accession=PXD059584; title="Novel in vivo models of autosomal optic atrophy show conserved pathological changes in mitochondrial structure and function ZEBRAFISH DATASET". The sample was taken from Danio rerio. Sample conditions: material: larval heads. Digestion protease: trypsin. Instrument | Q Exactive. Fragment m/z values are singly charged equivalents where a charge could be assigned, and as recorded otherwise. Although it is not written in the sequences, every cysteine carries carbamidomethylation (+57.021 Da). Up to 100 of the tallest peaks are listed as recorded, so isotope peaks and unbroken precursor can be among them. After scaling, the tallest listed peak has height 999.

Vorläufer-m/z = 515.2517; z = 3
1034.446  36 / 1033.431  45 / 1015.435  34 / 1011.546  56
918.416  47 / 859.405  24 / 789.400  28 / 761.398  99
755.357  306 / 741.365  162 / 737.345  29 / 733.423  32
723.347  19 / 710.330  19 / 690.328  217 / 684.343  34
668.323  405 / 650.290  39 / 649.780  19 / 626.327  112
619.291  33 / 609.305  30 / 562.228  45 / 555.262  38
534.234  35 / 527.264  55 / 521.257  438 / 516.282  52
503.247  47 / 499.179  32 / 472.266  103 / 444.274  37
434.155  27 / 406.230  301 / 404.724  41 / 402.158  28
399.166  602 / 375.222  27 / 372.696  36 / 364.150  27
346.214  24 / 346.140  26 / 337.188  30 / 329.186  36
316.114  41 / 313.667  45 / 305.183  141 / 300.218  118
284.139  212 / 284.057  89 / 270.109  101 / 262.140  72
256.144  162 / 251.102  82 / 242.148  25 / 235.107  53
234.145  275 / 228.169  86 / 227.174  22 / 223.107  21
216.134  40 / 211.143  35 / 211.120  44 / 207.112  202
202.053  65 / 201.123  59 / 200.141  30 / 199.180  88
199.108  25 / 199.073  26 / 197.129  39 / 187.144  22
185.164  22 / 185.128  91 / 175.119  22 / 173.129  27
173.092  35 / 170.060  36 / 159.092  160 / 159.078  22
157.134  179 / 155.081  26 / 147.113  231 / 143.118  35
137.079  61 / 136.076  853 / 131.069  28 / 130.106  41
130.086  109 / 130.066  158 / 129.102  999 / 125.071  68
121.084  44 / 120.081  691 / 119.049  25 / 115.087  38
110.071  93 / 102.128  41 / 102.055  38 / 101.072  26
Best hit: VKPWDYSFDTASK
How sure: very high, 99%
Other possibilities: none
Modified residues: none
Chemical formula: C72H102N16O22
Calculated mass: 1542.7355 Da
Error: -1.4 ppm
Explained intensity: 74%
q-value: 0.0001
Protein match: glycogenin glucosyltransferase (gyg1a, Q803Q1)
Order not fixed by the main ion series: V1-K2, P3-W4
Assignments: imm. F = 120.081 | imm. F isotope = 121.084 | y_1-H2O = 129.102 | y_1-NH3 = 130.086 | y_1-H2O isotope = 130.106 | imm. Y = 136.076 | imm. Y isotope = 137.079 | y_1 = 147.113 | int. TA-H2O = 155.081 | int. AS = 159.078 | imm. W = 159.092 | int. TA = 173.092 | int. SF-CO = 207.112 | b_2-NH3 = 211.143 | y_2-H2O = 216.134 | int. YS-CO = 223.107 | b_2 = 228.169 | y_2 = 234.145 | int. SF = 235.107 | int. YS = 251.102 | int. PW-CO = 256.144 | int. PW = 284.139 | y_3 = 305.183 | b_5^2+ = 313.667 | int. FDT-H2O = 346.140 | int. FDT = 364.150 | int. PWD = 399.166 | y_4 = 406.230 | y_5-H2O = 503.247 | y_5 = 521.257 | int. KPWD = 527.264 | int. PWDY = 562.228 | b_5-NH3 = 609.305 | b_5 = 626.327 | y_11-H2O^2+ = 649.780 | y_11-NH3^2+ = 650.290 | y_6 = 668.323 | b_12-H2O^2+ = 690.328 | y_7-H2O = 737.345 | y_7 = 755.357 | a_6 = 761.398 | b_6 = 789.400 | b_7-NH3 = 859.405 | y_8 = 918.416 | y_9-H2O = 1015.435 | y_9 = 1033.431